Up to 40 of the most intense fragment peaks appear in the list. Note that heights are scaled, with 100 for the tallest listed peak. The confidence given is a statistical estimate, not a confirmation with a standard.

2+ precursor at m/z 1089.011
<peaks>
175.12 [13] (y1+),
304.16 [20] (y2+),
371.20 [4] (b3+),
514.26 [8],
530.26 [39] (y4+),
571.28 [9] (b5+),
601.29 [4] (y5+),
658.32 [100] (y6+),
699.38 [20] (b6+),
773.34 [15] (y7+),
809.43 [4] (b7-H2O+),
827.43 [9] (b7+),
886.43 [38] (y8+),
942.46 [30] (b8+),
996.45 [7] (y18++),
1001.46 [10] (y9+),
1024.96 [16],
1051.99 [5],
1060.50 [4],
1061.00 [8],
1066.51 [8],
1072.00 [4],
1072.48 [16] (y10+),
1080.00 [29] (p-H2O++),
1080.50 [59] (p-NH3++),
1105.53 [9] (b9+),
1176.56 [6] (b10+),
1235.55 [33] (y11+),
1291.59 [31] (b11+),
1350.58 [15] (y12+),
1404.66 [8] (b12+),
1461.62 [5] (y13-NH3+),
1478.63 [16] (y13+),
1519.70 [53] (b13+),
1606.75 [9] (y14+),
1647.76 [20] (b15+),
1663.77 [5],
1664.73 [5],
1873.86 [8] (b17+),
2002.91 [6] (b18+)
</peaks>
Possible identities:
- [+57.0215]-KGQAEKQDYADIDGAPEER | 0.35
- K[+57.0215]GQAEKQDYADIDGAPEER | 0.10
- KGQAEK[+57.0215]QDYADIDGAPEER | 0.10
The fragments leave the site open.

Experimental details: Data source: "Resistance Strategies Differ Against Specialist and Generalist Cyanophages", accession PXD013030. Conditions of this sample: organism: Synechococcus; treatment: cyanophage infection. Digestion of the proteins employed trypsin. Note that the data were acquired on Q Exactive with HCD fragmentation.